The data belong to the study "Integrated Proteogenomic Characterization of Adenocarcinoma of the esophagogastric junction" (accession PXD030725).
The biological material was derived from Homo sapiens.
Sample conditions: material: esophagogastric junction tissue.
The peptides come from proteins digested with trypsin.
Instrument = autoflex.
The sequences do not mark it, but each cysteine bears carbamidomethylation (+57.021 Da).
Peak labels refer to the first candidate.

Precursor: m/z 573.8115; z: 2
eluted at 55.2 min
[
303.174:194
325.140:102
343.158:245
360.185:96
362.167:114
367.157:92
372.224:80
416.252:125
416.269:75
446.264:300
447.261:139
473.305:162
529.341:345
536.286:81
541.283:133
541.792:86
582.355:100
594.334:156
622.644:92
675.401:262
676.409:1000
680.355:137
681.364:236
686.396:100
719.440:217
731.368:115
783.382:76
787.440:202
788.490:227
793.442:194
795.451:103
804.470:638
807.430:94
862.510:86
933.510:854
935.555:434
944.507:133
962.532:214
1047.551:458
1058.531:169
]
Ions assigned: 303.174 (y2 +QR); 529.341 (y4 +LL); 676.409 (y5 +F); 804.470 (y6 +Q); 933.510 (y7 +E); 1047.551 (y8 +N); 343.158 (b3 +VNE); 731.368 (b6 +QFL); 787.440 (y6-NH3)
Top hit: VNEQFLLQR
ID confidence: 0.99
Molecular formula: C51H83N15O15
Error: -9.5 ppm
Protein: Very long-chain specific acyl-CoA dehydrogenase, mitochondrial (ACADVL, P49748)
Precursor neutral mass: 1145.608 Da
Order not shown by the fragments: Q8-R9